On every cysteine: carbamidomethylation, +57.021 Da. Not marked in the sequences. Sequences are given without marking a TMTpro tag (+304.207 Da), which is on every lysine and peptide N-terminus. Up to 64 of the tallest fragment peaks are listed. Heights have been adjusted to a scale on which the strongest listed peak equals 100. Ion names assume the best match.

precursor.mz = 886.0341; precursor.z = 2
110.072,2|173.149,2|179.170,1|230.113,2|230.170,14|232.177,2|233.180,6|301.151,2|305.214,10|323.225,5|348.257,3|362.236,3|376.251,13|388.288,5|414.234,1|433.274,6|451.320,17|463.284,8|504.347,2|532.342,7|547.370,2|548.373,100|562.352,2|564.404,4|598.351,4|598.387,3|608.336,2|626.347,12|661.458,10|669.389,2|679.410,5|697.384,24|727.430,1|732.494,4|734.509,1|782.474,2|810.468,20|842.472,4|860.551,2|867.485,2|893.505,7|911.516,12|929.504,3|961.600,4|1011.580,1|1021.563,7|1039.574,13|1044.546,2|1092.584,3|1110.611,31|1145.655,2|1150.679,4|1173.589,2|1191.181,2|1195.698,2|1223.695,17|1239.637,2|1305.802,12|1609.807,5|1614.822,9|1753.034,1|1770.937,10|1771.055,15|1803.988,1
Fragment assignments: [(451.32, "y1"), (548.37, "y2"), (661.46, "y3"), (732.49, "y4"), (860.55, "y5"), (961.60, "y6"), (376.25, "b1"), (463.28, "b2"), (626.35, "b3"), (697.38, "b4"), (810.47, "b5"), (911.52, "b6"), (1039.57, "b7"), (1110.61, "b8"), (1223.70, "b9"), (608.34, "b3-18"), (893.51, "b6-18"), (1021.56, "b7-18"), (348.26, "a1"), (598.35, "a3"), (669.39, "a4"), (782.47, "a5"), (1011.58, "a7"), (1195.70, "a9"), (1771.06, "precursor"), (230.11, "int TQ"), (301.15, "int TQA"), (414.23, "int ALTQ"), (305.21, "tag ion")]
Candidate peptides: {"ASYALTQAIPK": 0.99}
Modifications: only the fixed ones
Calculated monoisotopic mass: 1770.0537 Da
Share of listed intensity explained: 71%
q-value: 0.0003
Protein's organism: Python bivittatus
Order taken from the database: none

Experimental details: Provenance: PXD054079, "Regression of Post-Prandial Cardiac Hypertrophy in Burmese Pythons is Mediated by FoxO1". The material is from Python bivittatus. Sample conditions: material: heart ventricle tissue; mixed: pooled feeding timepoints (TMT multiplex). Proteolysis: trypsin. The instrument in this experiment was Q Exactive HF-X. Processing: isotope clusters collapsed and converted to charge 1; other peaks left as measured.